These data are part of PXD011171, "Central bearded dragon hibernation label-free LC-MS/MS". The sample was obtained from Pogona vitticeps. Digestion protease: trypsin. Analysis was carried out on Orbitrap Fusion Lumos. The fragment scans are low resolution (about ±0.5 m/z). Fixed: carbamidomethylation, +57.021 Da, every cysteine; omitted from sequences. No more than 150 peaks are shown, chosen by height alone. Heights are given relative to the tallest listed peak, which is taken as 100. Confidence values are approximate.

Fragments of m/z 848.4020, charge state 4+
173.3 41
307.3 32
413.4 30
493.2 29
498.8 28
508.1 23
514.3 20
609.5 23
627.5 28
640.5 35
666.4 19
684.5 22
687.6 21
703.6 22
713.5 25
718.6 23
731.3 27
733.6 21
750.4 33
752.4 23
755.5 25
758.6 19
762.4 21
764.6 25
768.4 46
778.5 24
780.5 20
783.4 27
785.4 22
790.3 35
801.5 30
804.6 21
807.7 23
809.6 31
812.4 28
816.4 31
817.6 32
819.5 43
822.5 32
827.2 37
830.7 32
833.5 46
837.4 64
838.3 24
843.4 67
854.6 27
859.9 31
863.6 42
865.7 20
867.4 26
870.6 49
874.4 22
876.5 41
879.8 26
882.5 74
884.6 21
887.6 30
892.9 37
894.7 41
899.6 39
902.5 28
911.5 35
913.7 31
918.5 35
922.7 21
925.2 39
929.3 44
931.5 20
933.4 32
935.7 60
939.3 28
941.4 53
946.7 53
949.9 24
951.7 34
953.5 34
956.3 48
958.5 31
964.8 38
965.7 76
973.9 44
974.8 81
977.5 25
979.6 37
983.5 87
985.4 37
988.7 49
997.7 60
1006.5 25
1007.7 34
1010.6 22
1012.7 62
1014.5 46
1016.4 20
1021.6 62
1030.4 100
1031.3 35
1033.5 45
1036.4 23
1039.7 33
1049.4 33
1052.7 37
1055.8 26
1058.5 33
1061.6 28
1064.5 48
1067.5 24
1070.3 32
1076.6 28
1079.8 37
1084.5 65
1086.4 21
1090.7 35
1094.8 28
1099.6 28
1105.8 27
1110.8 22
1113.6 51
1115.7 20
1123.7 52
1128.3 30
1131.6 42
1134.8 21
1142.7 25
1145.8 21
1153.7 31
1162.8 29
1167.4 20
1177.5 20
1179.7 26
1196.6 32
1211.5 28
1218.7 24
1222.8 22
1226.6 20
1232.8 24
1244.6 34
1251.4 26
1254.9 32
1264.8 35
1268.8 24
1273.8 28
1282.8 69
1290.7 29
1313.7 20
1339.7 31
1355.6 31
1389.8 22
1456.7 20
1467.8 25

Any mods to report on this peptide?
Yes (oxidation on M27).

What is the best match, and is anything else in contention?
SLPSVETLGCTSVICSDKTGTLTTNQM(ox)SVCK (99%)

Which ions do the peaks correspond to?
307.3 -> y2, 493.2 -> y4, 640.5 -> y5, 768.4 -> y6, 882.5 -> y7, 983.5 -> y8, 1084.5 -> y9, 1355.6 -> y12, 1456.7 -> y13, 973.9 -> y17(2+), 1030.4 -> y18(2+), 687.6 -> y18(3+), 1123.7 -> y20(2+), 1282.8 -> y23(2+), 1389.8 -> y25(2+), 1064.5 -> y29(3+), 884.6 -> b9, 1232.8 -> b12, 1067.5 -> y9-17, 1313.7 -> b13-18, 173.3 -> a2

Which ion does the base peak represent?
Ion y18(2+) is the peak at m/z 1030.4: the last 18 residues (ICSDKTGTLTTNQMSVCK), charge 2+.

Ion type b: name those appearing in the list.
b9 and b12.

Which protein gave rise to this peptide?
Calcium-transporting ATPase (ATP2A1, A0ABM5GSL3), residues 335 to 365.

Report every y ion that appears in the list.
y2, y4, y5, y6, y7, y8, y9, y12, y13, y17, y18, y20, y23, y25 and y29.